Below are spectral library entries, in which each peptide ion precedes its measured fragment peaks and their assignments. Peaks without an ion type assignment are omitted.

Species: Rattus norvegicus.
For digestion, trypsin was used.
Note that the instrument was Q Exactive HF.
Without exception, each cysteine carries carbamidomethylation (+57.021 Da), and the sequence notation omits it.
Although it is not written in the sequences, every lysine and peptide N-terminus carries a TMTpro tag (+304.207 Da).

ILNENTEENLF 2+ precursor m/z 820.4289
120.081/1.000 = immonium F
305.214/0.246 = cleaved tag
390.304/0.180 = a(1)
418.298/0.754 = b(1)
531.383/0.312 = b(2)
645.426/0.364 = b(3)
774.469/0.535 = b(4)
888.509/0.411 = b(5)
989.558/0.377 = b(6)
1101.575/0.152 = b(7)-NH3
1118.600/0.154 = b(7)
1247.645/0.096 = b(8)
Conf.: 99%